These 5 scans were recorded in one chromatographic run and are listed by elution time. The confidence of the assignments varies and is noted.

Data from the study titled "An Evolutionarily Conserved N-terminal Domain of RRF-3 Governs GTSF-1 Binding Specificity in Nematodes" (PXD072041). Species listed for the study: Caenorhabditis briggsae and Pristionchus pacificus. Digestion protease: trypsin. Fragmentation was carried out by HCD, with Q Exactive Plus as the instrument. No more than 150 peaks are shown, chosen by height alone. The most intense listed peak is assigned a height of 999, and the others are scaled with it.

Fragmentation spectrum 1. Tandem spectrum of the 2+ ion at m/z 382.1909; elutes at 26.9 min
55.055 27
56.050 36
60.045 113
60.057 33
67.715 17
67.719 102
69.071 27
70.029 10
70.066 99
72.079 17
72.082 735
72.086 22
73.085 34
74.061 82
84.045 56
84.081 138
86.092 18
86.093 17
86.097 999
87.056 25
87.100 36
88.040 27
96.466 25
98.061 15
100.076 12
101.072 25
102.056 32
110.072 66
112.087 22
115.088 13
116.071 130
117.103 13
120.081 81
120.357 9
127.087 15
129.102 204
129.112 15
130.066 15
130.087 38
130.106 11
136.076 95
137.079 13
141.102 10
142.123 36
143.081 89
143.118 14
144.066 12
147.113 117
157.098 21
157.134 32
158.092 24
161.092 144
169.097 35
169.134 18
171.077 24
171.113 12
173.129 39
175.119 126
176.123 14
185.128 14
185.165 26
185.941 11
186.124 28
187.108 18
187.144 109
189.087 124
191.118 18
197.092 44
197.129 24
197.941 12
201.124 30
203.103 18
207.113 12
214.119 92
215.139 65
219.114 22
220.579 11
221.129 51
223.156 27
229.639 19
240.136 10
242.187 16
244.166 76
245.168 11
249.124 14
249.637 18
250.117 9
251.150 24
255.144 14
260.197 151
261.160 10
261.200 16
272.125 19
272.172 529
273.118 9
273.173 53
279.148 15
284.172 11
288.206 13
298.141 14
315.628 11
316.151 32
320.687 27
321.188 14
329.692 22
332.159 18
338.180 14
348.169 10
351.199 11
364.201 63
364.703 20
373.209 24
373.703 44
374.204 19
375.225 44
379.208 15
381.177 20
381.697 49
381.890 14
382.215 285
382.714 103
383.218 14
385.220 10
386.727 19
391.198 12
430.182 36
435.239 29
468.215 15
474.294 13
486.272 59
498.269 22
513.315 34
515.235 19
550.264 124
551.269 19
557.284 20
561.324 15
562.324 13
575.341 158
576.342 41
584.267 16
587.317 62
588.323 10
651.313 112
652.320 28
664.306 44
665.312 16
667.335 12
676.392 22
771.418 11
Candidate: unassigned

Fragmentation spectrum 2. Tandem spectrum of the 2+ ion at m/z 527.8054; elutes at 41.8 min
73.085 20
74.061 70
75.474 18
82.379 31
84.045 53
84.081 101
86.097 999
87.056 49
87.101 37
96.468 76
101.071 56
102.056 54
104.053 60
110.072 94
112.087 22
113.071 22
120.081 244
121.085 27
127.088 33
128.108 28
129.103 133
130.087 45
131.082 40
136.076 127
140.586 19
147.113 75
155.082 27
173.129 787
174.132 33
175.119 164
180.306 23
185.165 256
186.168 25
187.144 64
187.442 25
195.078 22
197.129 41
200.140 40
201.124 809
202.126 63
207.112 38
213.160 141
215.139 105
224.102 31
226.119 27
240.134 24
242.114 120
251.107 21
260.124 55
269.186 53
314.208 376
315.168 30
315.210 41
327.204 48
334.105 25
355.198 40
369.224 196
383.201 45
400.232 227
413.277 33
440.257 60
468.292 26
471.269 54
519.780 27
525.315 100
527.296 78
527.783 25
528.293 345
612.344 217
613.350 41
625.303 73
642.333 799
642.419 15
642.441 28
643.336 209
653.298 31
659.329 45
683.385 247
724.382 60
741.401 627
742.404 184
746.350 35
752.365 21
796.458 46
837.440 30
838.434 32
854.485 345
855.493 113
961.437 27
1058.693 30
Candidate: SIIVNGAPQR
How sure: high, 90%
Molecular formula: C45H79N15O14; Precursor error: +3.0 ppm; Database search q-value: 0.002; Taxon: Pristionchus pacificus; Order not fixed by the main ion series: S1-I2, N5-G6, P8-Q9
Fragment ions: 84.045 imm Q-NH3, 86.097 imm L/I, 87.056 imm N, 87.101 imm L/I 13C, 101.071 imm Q, 112.087 imm R-NH3, 173.129 a2, 174.132 a2 13C, 175.119 y1, 185.165 IV-CO internal, 186.168 IV-CO internal 13C, 201.124 b2, 202.126 b2 13C, 213.160 IV internal, 226.119 PQ internal, 314.208 b3, 315.210 b3 13C, 327.204 IVN internal, 383.201 y3-NH3, 400.232 y3, 413.277 b4, 471.269 y4, 625.303 y6-NH3, 642.333 y6, 643.336 y6 13C, 741.401 y7, 742.404 y7 13C, 854.485 y8, 855.493 y8 13C

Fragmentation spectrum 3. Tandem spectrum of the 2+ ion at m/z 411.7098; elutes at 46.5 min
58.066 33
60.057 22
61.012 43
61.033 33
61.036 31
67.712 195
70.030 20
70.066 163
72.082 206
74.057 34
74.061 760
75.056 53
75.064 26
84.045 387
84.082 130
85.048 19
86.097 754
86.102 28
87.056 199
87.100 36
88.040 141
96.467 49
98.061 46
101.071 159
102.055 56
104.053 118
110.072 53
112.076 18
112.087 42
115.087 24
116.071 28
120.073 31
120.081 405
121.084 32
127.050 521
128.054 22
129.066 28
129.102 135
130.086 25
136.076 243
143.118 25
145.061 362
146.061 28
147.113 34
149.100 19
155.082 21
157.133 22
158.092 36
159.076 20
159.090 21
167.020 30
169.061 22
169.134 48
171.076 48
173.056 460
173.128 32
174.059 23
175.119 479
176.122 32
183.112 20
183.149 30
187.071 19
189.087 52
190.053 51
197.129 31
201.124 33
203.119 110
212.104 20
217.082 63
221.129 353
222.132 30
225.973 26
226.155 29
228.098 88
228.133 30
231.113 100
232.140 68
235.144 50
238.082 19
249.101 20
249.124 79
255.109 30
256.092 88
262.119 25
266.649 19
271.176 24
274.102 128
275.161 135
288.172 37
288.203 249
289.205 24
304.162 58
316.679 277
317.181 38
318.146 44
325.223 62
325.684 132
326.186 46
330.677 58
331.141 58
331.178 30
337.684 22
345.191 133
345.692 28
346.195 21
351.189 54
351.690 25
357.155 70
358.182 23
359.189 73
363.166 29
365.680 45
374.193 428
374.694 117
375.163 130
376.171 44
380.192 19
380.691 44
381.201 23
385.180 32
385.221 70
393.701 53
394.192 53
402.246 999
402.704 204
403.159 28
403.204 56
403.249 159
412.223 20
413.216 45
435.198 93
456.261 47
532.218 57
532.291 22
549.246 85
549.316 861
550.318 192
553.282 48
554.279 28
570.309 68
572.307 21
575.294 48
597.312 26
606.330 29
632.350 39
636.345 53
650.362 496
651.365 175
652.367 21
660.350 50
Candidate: GDTFNLR
How sure: moderate, 65%
Fragment ions: 74.061 imm T, 75.064 imm T 13C, 86.097 imm L/I, 87.056 imm N, 87.100 imm L/I 13C, 88.040 imm D, 112.087 imm R-NH3, 120.081 imm F, 121.084 imm F 13C, 145.061 a2, 158.092 y1-NH3, 173.056 b2, 174.059 b2 13C, 175.119 y1, 176.122 y1 13C, 189.087 DT-CO internal, 217.082 DT internal, 221.129 TF-CO internal, 222.132 TF-CO internal 13C, 228.133 NL internal, 231.113 TF-H2O internal, 249.124 TF internal, 256.092 b3-H2O, 262.119 FN internal, 266.649 y4-NH3²⁺, 271.176 y2-NH3, 274.102 b3, 275.161 y4²⁺, 288.203 y2, 289.205 y2 13C, 316.679 y5-H2O²⁺, 317.181 y5-H2O²⁺ 13C, 325.684 y5²⁺, 326.186 y5²⁺ 13C, 363.166 TFN internal, 374.193 y6-H2O²⁺, 374.694 y6-H2O²⁺ 13C, 385.221 y3-NH3, 402.246 y3, 402.704 parent-H2O²⁺, 403.159 b4-H2O, 403.204 parent-H2O²⁺ 13C, 532.291 y4-NH3, 549.316 y4, 550.318 y4 13C, 632.350 y5-H2O, 650.362 y5, 651.365 y5 13C, 652.367 y5 13C2

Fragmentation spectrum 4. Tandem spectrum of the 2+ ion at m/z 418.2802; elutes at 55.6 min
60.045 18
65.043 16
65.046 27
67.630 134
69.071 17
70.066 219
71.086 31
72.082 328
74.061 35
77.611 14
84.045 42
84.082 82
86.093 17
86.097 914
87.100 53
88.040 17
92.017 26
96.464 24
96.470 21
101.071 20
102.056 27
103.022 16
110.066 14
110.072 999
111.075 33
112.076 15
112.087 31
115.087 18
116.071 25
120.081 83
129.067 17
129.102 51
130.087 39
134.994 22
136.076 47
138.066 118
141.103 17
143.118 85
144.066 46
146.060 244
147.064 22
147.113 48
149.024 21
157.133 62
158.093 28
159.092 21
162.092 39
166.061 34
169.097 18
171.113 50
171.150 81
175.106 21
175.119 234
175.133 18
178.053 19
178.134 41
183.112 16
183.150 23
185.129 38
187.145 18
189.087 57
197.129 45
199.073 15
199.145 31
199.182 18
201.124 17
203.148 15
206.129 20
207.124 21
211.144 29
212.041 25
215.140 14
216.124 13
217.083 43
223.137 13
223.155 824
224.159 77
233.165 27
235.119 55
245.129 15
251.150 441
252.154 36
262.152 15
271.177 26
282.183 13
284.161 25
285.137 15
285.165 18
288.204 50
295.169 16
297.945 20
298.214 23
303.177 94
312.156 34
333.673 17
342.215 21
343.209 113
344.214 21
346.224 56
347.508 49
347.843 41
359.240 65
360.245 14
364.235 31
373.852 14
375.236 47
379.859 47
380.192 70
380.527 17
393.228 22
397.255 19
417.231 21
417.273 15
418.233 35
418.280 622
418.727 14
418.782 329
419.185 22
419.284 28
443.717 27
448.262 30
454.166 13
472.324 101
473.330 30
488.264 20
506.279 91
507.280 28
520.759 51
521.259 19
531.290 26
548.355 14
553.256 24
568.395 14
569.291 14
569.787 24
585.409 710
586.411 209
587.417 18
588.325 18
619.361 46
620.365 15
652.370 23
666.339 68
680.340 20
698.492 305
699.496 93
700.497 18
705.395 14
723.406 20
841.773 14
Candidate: not identified

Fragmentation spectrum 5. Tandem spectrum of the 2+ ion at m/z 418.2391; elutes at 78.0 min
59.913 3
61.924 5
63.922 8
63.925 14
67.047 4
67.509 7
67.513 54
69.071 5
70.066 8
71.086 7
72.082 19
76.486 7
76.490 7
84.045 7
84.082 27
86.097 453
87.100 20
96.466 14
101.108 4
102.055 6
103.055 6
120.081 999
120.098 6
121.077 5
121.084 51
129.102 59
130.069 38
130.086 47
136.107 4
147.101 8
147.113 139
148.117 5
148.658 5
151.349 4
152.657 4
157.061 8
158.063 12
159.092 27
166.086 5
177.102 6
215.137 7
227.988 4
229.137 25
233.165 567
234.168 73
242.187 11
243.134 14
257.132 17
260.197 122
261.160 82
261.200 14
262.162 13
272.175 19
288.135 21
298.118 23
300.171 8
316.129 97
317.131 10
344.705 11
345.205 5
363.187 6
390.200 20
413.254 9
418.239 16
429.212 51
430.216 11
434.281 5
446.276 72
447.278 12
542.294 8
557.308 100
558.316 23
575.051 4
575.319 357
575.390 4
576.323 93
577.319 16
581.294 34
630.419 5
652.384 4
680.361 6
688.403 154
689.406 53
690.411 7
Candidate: KLFGENK
How sure: low, 40%
Fragment ions: 84.045 imm E-H2O, 84.082 imm K-NH3, 86.097 imm L/I, 87.100 imm L/I 13C, 101.108 a1, 102.055 imm E, 120.081 imm F, 121.084 imm F 13C, 129.102 y1-H2O, 130.086 y1-NH3, 147.113 y1, 148.117 y1 13C, 233.165 LF-CO internal, 234.168 LF-CO internal 13C, 242.187 b2, 261.160 LF internal, 262.162 LF internal 13C, 390.200 y3, 418.239 parent²⁺, 429.212 y4-H2O, 430.216 y4-H2O 13C, 446.276 b4, 447.278 b4 13C, 557.308 b5-H2O, 558.316 b5-H2O 13C, 575.319 b5, 576.323 b5 13C